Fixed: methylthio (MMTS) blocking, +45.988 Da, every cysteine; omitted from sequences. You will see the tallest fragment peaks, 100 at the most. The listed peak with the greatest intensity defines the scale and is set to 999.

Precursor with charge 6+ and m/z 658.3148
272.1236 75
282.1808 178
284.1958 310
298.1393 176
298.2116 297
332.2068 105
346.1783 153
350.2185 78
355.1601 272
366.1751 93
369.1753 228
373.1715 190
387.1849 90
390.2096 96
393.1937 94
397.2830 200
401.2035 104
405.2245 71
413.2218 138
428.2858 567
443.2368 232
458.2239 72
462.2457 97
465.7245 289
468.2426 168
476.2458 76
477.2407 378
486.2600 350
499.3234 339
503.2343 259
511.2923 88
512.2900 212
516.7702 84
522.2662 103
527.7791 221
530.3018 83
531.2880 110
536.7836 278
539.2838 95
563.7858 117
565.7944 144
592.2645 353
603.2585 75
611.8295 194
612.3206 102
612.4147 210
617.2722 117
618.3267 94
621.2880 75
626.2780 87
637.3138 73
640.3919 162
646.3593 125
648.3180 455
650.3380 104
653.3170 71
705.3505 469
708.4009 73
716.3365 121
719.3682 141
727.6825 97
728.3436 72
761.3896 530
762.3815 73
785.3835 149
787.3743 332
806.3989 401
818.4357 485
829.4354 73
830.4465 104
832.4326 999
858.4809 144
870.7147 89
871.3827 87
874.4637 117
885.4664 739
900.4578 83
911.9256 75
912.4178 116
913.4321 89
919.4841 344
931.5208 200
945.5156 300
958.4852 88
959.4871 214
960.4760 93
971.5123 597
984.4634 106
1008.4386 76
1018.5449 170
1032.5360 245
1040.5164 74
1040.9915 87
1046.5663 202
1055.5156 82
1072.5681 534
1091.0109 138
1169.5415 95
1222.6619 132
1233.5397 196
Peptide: HDLHLGQELTESTVNHTNHSDDELPGHLLLDSGASR
Reliability: 0.90
Modifications: none
Molecular formula: C165H258N52O61
Mass error: -5.9 ppm
Observed mass: 3943.845 Da
Marked peaks: y8 = 818.4357, y7 = 705.3505, y5 = 477.2407, y6 = 592.2645, b8++ = 465.7245, b4 = 503.2343, y9 = 931.5208, y12++ = 611.8295, y12 = 1222.6619, b10-H2O++ = 563.7858, b7++ = 401.2035, b9++ = 522.2662, y4 = 390.2096, b3 = 366.1751, b23+++ = 870.7147, b11++ = 637.3138

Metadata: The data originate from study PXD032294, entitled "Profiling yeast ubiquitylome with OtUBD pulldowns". The sample was obtained from Saccharomyces cerevisiae. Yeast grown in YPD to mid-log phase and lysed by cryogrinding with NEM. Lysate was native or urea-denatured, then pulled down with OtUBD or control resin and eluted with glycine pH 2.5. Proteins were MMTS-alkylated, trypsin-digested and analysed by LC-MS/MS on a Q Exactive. Experimental condition: material: whole cell lysate, affinity pulldown eluate; medium: YPD; time: mid-exponential phase. Cleaved with trypsin. Instrument: Q Exactive.